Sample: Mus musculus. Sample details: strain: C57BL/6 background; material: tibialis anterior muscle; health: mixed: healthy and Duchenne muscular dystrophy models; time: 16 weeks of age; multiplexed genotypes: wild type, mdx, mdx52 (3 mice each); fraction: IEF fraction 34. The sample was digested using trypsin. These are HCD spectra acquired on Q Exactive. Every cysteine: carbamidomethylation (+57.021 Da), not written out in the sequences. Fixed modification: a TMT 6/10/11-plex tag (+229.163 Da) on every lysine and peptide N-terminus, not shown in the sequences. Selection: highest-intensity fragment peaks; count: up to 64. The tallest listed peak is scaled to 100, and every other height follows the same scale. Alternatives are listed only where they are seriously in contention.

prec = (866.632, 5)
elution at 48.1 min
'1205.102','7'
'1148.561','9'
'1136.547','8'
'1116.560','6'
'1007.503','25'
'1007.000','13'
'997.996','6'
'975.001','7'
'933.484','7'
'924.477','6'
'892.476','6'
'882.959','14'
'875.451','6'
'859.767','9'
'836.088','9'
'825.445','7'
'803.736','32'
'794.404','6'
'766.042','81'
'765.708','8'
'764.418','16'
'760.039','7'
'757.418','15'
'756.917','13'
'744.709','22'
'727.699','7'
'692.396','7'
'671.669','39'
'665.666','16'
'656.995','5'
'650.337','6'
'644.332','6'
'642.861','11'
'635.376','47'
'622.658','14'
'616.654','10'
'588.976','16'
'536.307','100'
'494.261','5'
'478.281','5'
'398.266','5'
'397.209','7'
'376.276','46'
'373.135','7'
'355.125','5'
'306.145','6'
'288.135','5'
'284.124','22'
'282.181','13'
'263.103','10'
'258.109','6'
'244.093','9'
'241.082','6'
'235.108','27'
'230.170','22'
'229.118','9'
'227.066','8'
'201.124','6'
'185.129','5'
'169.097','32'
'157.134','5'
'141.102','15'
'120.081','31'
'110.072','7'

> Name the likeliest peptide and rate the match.
KAHCLSEVEHDTM(ox)PADLPAIAADFVEDQEVCK
Confidence in the match: 0.90

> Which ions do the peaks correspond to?
110.072 [imm(H)], 120.081 [imm(F)], 141.102 [internal PA-28], 157.134 [internal AI-28], 169.097 [internal PA], 185.129 [internal AI], 201.124 [internal LS], 229.118 [internal EV], 230.170 [cleaved tag], 235.108 [internal DF-28], 244.093 [internal DQ], 258.109 [internal QE], 263.103 [internal DF], 282.181 [internal LPA], 284.124 [internal PAD], 355.125 [internal EDQ-18], 373.135 [internal EDQ], 376.276 [y1], 397.209 [internal PADL], 398.266 [b3^2+], 478.281 [b4^2+], 494.261 [internal PADLP], 536.307 [y2], 588.976 [b11^3+], 622.658 [b12^3+], 635.376 [y3], 642.861 [b7^2+], 671.669 [b13^3+], 692.396 [b8^2+], 727.699 [b15^3+], 756.917 [b9^2+], 757.418 [b9^2+ iso1], 764.418 [y4], 766.042 [b16^3+], 803.736 [b17^3+], 825.445 [b10^2+], 836.088 [b18^3+], 859.767 [b19^3+], 875.451 [y5-17], 882.959 [b11^2+], 892.476 [y5], 924.477 [b12-18^2+], 933.484 [b12^2+], 997.996 [b13-18^2+], 1007.000 [b13^2+], 1007.503 [y6], 1136.547 [y7], 1148.561 [b16^2+], 1205.102 [b17^2+]